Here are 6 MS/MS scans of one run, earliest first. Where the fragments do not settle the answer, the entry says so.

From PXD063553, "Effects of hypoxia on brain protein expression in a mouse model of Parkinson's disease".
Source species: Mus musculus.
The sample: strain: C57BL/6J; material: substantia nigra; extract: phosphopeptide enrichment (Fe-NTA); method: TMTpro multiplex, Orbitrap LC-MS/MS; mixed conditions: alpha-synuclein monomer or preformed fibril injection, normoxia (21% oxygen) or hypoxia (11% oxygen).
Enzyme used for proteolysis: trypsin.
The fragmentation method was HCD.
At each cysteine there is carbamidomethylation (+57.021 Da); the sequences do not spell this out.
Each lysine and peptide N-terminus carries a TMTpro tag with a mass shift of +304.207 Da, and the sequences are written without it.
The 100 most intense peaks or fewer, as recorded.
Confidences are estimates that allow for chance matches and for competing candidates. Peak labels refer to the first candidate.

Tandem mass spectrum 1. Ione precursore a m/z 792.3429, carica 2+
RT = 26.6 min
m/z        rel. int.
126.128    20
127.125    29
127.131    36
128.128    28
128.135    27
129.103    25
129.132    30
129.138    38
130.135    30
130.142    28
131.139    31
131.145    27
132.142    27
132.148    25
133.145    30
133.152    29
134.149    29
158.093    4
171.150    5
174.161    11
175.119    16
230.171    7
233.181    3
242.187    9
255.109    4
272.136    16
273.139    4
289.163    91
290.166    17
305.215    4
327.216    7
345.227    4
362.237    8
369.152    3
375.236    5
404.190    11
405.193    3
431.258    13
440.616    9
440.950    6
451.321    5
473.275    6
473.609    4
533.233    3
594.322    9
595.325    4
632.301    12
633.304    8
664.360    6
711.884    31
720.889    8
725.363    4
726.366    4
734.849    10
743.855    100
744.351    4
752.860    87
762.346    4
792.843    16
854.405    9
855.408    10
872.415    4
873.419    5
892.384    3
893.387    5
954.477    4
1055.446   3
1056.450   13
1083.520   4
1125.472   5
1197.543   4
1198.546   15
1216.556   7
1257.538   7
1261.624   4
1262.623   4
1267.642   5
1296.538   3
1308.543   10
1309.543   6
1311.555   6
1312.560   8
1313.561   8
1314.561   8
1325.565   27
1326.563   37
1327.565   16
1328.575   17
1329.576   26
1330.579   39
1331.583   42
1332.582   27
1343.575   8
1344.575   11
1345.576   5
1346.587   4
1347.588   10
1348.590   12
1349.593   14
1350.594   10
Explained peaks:
- 175.119: y1
- 289.163: y2
- 404.190: y3
- 533.233: y4
- 632.301: y5
- 892.384: y7
- 1055.446: y8
- 362.237: b1
- 158.093: y1-NH3
- 272.136: y2-NH3
- 431.258: b2-H3PO4
- 594.322: b3-H3PO4
- 725.363: b4-H3PO4
- 854.405: b5-H3PO4
- 1197.543: b8-H3PO4
- 305.215: cleaved tag
- 126.128: reporter
- 127.125: reporter
- 127.131: reporter
- 128.128: reporter
- 128.135: reporter
- 129.132: reporter
- 129.138: reporter
- 130.135: reporter
- 130.142: reporter
- 131.139: reporter
- 131.145: reporter
- 132.142: reporter
- 132.148: reporter
- 133.145: reporter
- 133.152: reporter
- 134.149: reporter
- 273.139: y2-NH3 isotope
- 290.166: y2 isotope
- 405.193: y3 isotope
- 595.325: b3-H3PO4 isotope
- 633.304: y5 isotope
- 726.366: b4-H3PO4 isotope
- 855.408: b5-H3PO4 isotope
First choice: GS(ph)YMEVEDNR
ID confidence: 99%
Intensity explained: 47%

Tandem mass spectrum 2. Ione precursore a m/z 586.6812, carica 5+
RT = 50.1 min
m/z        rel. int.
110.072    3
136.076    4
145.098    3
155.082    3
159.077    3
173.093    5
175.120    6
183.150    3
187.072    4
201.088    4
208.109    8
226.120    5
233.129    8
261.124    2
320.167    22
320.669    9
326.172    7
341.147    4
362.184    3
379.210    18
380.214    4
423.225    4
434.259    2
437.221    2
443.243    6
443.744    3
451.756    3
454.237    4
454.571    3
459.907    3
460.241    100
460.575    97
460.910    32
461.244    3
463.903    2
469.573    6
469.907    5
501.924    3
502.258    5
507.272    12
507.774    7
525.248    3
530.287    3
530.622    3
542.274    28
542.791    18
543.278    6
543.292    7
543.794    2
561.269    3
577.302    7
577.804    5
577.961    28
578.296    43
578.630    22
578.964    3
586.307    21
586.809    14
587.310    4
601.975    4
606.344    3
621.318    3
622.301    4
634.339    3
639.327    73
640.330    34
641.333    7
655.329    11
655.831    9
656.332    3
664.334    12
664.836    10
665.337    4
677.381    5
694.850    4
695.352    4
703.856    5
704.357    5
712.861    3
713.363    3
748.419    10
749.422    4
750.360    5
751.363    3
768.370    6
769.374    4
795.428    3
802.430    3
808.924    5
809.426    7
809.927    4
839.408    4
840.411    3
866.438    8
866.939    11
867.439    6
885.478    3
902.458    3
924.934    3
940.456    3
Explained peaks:
- 175.120: y1
- 379.210: y3
- 542.274: y4
- 639.327: y5
- 320.167: y5++
- 768.370: y6
- 839.408: y7
- 940.456: y8
- 434.259: b1
- 606.344: b3
- 677.381: b4
- 748.419: b5
- 885.478: b6
- 443.243: b6++
- 507.272: b7++
- 542.791: b8++
- 362.184: y3-NH3
- 525.248: y4-NH3
- 622.301: y5-NH3
- 750.360: y6-H2O
- 695.352: y13-H2O++
- 577.302: b9-H3PO4++
- 664.334: b11-H3PO4++
- 712.861: b12-H3PO4++
- 145.098: internal TA-CO
- 155.082: internal TA-H2O
- 159.077: internal DA-CO
- 173.093: internal TA
- 187.072: internal DA
- 201.088: internal AE
- 233.129: internal PY-CO
- 261.124: internal PY
- 326.172: internal PID
- 423.225: internal PPID
- 110.072: imm H
- 136.076: imm Y
- 320.669: y5++ isotope
- 380.214: y3 isotope
- 443.744: b6++ isotope
- 507.774: b7++ isotope
- 543.278: y4 isotope
- 543.292: b8++ isotope
- 543.794: b8++ 2nd isotope
- 577.804: b9-H3PO4++ isotope
- 640.330: y5 isotope
- 641.333: y5 2nd isotope
- 664.836: b11-H3PO4++ isotope
- 665.337: b11-H3PO4++ 2nd isotope
- 713.363: b12-H3PO4++ isotope
- 749.422: b5 isotope
- 751.363: y6-H2O isotope
- 769.374: y6 isotope
- 840.411: y7 isotope
First choice: ETAAAHQAS(ph)SSPPIDAATAEPYGFR
ID confidence: 75%
Not ruled out: ETAAAHQASS(ph)SPPIDAATAEPYGFR (confidence 10%); ETAAAHQASSS(ph)PPIDAATAEPYGFR (confidence 10%)
Localization is not certain.

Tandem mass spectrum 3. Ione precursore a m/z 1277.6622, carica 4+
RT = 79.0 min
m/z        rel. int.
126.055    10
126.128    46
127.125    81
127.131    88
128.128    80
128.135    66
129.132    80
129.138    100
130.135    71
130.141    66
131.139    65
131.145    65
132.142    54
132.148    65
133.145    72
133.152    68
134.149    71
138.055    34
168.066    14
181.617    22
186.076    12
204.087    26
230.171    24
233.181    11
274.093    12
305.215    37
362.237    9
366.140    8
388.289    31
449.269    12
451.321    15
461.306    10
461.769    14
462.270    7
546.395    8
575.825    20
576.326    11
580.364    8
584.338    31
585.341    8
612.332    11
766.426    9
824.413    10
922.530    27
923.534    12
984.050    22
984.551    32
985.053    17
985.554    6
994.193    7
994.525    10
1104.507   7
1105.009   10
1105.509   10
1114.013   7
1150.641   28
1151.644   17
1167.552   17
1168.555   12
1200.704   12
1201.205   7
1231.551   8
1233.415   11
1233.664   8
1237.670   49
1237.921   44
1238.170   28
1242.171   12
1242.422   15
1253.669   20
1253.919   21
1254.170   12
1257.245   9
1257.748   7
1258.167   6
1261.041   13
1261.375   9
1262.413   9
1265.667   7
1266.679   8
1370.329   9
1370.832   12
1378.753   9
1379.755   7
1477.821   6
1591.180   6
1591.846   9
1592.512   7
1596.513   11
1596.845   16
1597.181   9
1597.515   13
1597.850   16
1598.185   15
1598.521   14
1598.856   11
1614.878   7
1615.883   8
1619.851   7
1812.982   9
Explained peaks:
- 451.321: y1
- 580.364: y2
- 766.426: y4
- 922.530: y5
- 461.769: y5++
- 1150.641: y7
- 575.825: y7++
- 1265.667: y8
- 1378.753: y9
- 1477.821: y10
- 1614.878: y11
- 984.050: y15++
- 362.237: b1
- 449.269: b2
- 612.332: b3
- 1231.551: b8
- 824.413: b5-CH4SO
- 1167.552: b8-CH4SO
- 584.338: a3
- 305.215: cleaved tag
- 126.128: reporter
- 127.125: reporter
- 127.131: reporter
- 128.128: reporter
- 128.135: reporter
- 129.132: reporter
- 129.138: reporter
- 130.135: reporter
- 130.141: reporter
- 131.139: reporter
- 131.145: reporter
- 132.142: reporter
- 132.148: reporter
- 133.145: reporter
- 133.152: reporter
- 134.149: reporter
- 462.270: y5++ isotope
- 576.326: y7++ isotope
- 585.341: a3 isotope
- 923.534: y5 isotope
- 984.551: y15++ isotope
- 985.053: y15++ 2nd isotope
- 985.554: y15++ 3rd isotope
- 1151.644: y7 isotope
- 1168.555: b8-CH4SO isotope
- 1266.679: y8 isotope
- 1379.755: y9 isotope
- 1615.883: y11 isotope
First choice: GSYM(ox)EVEDNRS(ph)QVETEDLILKPGVVHVIDIDRGEEK
ID confidence: 70%
Not ruled out: GSYM(ox)EVEDNRSQVET(ph)EDLILKPGVVHVIDIDRGEEK (confidence 25%)
Localization is not certain.

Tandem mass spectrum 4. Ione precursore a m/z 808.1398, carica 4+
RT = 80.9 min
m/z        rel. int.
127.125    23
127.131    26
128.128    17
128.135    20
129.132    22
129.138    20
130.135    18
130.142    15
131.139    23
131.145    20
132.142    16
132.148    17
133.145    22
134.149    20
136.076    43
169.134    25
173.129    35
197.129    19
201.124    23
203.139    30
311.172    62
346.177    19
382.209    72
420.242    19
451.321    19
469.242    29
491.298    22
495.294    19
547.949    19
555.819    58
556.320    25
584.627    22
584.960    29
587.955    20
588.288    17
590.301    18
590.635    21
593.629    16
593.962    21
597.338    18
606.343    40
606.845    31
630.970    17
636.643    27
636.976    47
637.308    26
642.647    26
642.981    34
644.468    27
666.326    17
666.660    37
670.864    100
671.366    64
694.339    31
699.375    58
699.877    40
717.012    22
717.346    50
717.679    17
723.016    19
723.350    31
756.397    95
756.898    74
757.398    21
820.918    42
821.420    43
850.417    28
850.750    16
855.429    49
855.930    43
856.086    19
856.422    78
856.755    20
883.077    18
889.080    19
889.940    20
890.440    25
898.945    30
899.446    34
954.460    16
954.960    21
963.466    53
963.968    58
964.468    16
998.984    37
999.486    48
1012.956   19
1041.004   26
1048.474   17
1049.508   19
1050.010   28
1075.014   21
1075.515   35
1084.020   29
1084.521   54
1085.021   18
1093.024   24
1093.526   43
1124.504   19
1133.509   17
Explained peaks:
- 203.139: y2
- 420.242: b1
- 491.298: b3++
- 555.819: b4++
- 606.343: b5++
- 670.864: b6++
- 699.375: b7++
- 756.397: b8++
- 820.918: b9++
- 597.338: b5-H2O++
- 855.429: b10-H3PO4++
- 898.945: b11-H3PO4++
- 963.466: b12-H3PO4++
- 998.984: b13-H3PO4++
- 1049.508: b14-H3PO4++
- 1093.024: b15-H3PO4++
- 1133.509: b15-NH3++
- 311.172: internal PVN
- 382.209: internal PVNA
- 495.294: internal PVNAI
- 136.076: imm Y
- 127.125: reporter
- 127.131: reporter
- 128.128: reporter
- 128.135: reporter
- 129.132: reporter
- 129.138: reporter
- 130.135: reporter
- 130.142: reporter
- 131.139: reporter
- 131.145: reporter
- 132.142: reporter
- 132.148: reporter
- 133.145: reporter
- 134.149: reporter
- 556.320: b4++ isotope
- 606.845: b5++ isotope
- 671.366: b6++ isotope
- 699.877: b7++ isotope
- 756.898: b8++ isotope
- 757.398: b8++ 2nd isotope
- 821.420: b9++ isotope
- 855.930: b10-H3PO4++ isotope
- 899.446: b11-H3PO4++ isotope
- 963.968: b12-H3PO4++ isotope
- 964.468: b12-H3PO4++ 2nd isotope
- 999.486: b13-H3PO4++ isotope
- 1050.010: b14-H3PO4++ isotope
- 1093.526: b15-H3PO4++ isotope
First choice: DKEETEGNES(ph)SEATSPVNAIYSLA
ID confidence: 85%
Not ruled out: DKEETEGNESS(ph)EATSPVNAIYSLA (confidence 15%)
Localization is not certain.
Intensity explained: 57%

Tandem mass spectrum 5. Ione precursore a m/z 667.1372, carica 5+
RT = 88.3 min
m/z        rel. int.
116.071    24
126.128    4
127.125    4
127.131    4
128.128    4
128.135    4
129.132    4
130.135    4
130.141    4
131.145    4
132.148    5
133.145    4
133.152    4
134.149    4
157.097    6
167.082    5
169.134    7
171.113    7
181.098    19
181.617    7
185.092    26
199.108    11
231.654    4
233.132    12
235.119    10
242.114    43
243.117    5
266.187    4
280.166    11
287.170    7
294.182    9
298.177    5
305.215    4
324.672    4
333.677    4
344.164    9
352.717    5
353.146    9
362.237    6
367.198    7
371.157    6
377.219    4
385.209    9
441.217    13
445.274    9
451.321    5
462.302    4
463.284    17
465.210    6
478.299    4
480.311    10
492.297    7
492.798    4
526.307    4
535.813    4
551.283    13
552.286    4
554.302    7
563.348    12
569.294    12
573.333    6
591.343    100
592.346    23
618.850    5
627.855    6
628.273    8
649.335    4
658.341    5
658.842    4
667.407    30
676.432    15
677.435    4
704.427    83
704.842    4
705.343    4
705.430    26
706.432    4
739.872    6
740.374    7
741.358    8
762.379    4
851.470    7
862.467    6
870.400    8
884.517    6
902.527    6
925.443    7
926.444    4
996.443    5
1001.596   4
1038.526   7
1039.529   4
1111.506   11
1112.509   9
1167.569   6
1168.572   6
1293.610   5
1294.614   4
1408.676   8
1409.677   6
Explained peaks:
- 116.071: y1
- 362.237: b1
- 463.284: b2
- 591.343: b3
- 704.427: b4
- 902.527: b6
- 1001.596: b7
- 185.092: y2-H3PO4
- 242.114: y3-H3PO4
- 371.157: y4-H3PO4
- 1111.506: y10-H3PO4
- 1408.676: y13-H3PO4
- 704.842: y13-H3PO4++
- 445.274: b2-H2O
- 573.333: b3-H2O
- 884.517: b6-H2O
- 563.348: a3
- 676.432: a4
- 171.113: internal PT-CO
- 181.098: internal PT-H2O
- 199.108: internal PT
- 235.119: internal PH
- 280.166: internal PTV-H2O
- 294.182: internal PPV
- 298.177: internal PTV
- 344.164: internal PVM(ox)
- 385.209: internal PTVS
- 441.217: internal PPVM(ox)
- 465.210: internal PHTE
- 554.302: internal PPVM(ox)I
- 569.294: internal PTVSPS
- 628.273: internal PHTEY
- 741.358: internal PHTEYI
- 305.215: cleaved tag
- 126.128: reporter
- 127.125: reporter
- 127.131: reporter
- 128.128: reporter
- 128.135: reporter
- 129.132: reporter
- 130.135: reporter
- 130.141: reporter
- 131.145: reporter
- 132.148: reporter
- 133.145: reporter
- 133.152: reporter
- 134.149: reporter
- 243.117: y3-H3PO4 isotope
- 592.346: b3 isotope
- 677.435: a4 isotope
- 705.343: y13-H3PO4++ isotope
- 705.430: b4 isotope
- 706.432: b4 2nd isotope
- 1112.509: y10-H3PO4 isotope
- 1409.677: y13-H3PO4 isotope
First choice: GTQLPTVSPSPPVM(ox)IPTVPHTEYIEGS(ph)P
ID confidence: 95%
Intensity explained: 70%

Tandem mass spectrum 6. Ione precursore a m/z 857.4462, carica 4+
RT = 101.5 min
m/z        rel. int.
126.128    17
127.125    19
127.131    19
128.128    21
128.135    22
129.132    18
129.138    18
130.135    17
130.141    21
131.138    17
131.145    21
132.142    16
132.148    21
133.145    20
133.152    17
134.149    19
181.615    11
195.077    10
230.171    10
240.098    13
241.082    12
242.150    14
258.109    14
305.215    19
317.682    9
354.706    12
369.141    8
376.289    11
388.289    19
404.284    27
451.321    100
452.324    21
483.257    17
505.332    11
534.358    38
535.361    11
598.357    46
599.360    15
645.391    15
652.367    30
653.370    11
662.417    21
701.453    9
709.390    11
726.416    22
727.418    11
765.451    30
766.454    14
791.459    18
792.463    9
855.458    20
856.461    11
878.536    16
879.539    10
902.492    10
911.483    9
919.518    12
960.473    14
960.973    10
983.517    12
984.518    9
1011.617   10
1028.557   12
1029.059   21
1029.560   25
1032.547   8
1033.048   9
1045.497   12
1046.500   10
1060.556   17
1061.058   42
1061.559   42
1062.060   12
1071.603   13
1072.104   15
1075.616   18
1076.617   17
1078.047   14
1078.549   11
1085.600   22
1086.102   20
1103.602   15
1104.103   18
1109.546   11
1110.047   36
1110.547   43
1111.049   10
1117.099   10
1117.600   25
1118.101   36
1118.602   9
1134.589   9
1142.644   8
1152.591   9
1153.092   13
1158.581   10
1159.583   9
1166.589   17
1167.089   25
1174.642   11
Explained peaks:
- 451.321: y1
- 598.357: y2
- 726.416: y3
- 855.458: y4
- 983.517: y5
- 404.284: b1
- 505.332: b2
- 652.367: b3
- 765.451: b4
- 878.536: b5
- 1109.546: b16++
- 534.358: y2-CH4SO
- 662.417: y3-CH4SO
- 709.390: y3-NH3
- 791.459: y4-CH4SO
- 919.518: y5-CH4SO
- 483.257: y5-H2O++
- 701.453: b4-CH4SO
- 1075.616: b7-H3PO4
- 1060.556: b16-H3PO4++
- 1117.099: b17-H3PO4++
- 376.289: a1
- 305.215: cleaved tag
- 126.128: reporter
- 127.125: reporter
- 127.131: reporter
- 128.128: reporter
- 128.135: reporter
- 129.132: reporter
- 129.138: reporter
- 130.135: reporter
- 130.141: reporter
- 131.138: reporter
- 131.145: reporter
- 132.142: reporter
- 132.148: reporter
- 133.145: reporter
- 133.152: reporter
- 134.149: reporter
- 452.324: y1 isotope
- 535.361: y2-CH4SO isotope
- 599.360: y2 isotope
- 653.370: b3 isotope
- 727.418: y3 isotope
- 766.454: b4 isotope
- 792.463: y4-CH4SO isotope
- 856.461: y4 isotope
- 879.539: b5 isotope
- 984.518: y5 isotope
- 1061.058: b16-H3PO4++ isotope
- 1061.559: b16-H3PO4++ 2nd isotope
- 1062.060: b16-H3PO4++ 3rd isotope
- 1076.617: b7-H3PO4 isotope
- 1117.600: b17-H3PO4++ isotope
- 1118.101: b17-H3PO4++ 2nd isotope
- 1118.602: b17-H3PO4++ 3rd isotope
First choice: VTM(ox)ILQS(ph)PSFREELEGLIQEQM(ox)K
ID confidence: 80%
Not ruled out: VTM(ox)ILQSPS(ph)FREELEGLIQEQM(ox)K (confidence 20%)
Localization is not certain.